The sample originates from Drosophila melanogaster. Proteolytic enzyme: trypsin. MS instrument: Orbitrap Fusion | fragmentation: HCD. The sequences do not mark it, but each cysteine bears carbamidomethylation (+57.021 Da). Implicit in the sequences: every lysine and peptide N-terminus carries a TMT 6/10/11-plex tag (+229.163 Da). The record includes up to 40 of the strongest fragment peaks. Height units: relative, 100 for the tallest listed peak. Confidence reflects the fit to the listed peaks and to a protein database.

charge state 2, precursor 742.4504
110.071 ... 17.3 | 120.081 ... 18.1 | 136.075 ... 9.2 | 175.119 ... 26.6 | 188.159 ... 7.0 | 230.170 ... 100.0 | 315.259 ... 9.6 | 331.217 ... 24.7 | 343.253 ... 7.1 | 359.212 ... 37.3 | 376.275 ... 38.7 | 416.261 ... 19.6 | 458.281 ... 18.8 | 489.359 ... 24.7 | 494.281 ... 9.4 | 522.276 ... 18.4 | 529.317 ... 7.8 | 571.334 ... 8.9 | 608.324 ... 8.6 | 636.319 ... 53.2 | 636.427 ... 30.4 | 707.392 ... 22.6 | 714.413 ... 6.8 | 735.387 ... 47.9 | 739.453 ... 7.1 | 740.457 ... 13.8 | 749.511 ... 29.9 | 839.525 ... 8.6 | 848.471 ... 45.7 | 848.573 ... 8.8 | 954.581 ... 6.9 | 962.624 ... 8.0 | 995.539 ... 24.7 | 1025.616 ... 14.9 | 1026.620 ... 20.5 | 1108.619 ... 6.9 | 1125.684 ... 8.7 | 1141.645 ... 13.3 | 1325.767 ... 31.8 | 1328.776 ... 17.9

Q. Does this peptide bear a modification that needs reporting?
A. The answer is no.

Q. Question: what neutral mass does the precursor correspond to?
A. 1482.886 Da. Working: subtract the proton mass 1.00728 from the m/z, then multiply by 2.

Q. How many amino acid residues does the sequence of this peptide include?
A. The peptide is 8 residues long.

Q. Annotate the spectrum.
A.
376.275 y1 +K
489.359 y2 +L
636.427 y3 +F
749.511 y4 +L
848.573 y5 +V
962.624 y6 +N
1125.684 y7 +Y
359.212 b1 +E
522.276 b2 +Y
636.319 b3 +N
735.387 b4 +V
848.471 b5 +L
995.539 b6 +F
1108.619 b7 +L
331.217 a1
494.281 a2
608.324 a3
707.392 a4
120.081 imm. F
136.075 imm. Y
230.170 whole tag

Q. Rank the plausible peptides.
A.
  EYNVLFLK, near certain, 99%

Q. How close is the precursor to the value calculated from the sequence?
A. Since the calculated m/z is 742.4499, the error works out to +0.7 ppm.

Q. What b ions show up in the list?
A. b1, b2, b3, b4, b5, b6 and b7.